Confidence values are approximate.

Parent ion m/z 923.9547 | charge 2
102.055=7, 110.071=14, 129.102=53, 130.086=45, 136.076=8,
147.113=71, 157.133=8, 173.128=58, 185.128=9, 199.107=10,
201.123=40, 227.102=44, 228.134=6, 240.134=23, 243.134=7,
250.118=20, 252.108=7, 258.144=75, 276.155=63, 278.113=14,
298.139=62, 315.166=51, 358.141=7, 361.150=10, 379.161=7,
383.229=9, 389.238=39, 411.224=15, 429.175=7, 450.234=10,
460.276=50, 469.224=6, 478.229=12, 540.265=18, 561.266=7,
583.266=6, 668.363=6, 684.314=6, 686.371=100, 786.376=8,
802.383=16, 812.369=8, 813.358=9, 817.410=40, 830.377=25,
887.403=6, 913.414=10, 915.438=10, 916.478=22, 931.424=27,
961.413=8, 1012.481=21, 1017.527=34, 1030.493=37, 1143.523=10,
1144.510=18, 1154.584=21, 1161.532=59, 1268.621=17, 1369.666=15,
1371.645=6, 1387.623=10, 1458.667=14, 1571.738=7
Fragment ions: [(102.055, "imm(E)"), (110.071, "imm(H)"), (129.102, "y1-18"), (130.086, "y1-17"), (136.076, "imm(Y)"), (147.113, "y1"), (157.133, "int(AL-28)"), (173.128, "a2"), (185.128, "int(AL)"), (199.107, "int(PE-28)"), (201.123, "b2"), (227.102, "int(PE)"), (228.134, "int(LN)"), (243.134, "int(LE)"), (250.118, "int(NY-28)"), (252.108, "int(NH)"), (258.144, "y2-18"), (276.155, "y2"), (278.113, "int(NY)"), (298.139, "b3-17"), (315.166, "b3"), (358.141, "int(MPE)"), (361.150, "int(NYT-18)"), (379.161, "int(NYT)"), (389.238, "y3"), (411.224, "int(PEAL)"), (450.234, "y8-17(2+)"), (460.276, "y4"), (469.224, "int(HTVM)"), (478.229, "b4"), (540.265, "int(PEALE)"), (561.266, "b5-18"), (668.363, "y6-18"), (686.371, "y6"), (786.376, "b14(2+)"), (802.383, "a7"), (812.369, "b7-18"), (813.358, "b7-17"), (817.410, "y7"), (830.377, "b7"), (913.414, "b8-18"), (915.438, "precursor-17(2+)"), (916.478, "y8"), (931.424, "b8"), (1012.481, "b9-18"), (1017.527, "y9"), (1030.493, "b9"), (1143.523, "b10-18"), (1144.510, "b10-17"), (1154.584, "y10"), (1161.532, "b10"), (1268.621, "y11"), (1369.666, "y12"), (1387.623, "b12"), (1458.667, "b13"), (1571.738, "b14")]
Putative peptide: SLNYTNHTVMPEALEK (99%)
Mods: none; Molecular formula: C80H127N21O27S; Calculated monoisotopic mass: 1845.8931 Da; Explained intensity: 95%; Bond coverage: 13 of 15; Neutral mass: 1845.895 Da; Order taken from the database: S1-L2, P11-E12

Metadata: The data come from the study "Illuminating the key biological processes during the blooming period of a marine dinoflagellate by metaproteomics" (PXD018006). The sample derives from Prorocentrum donghaiense. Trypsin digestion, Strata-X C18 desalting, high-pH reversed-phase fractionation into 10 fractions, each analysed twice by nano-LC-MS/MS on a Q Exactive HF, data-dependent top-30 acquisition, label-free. Digestion enzyme: trypsin. Fragment spectra were generated by HCD and measured on Q Exactive HF.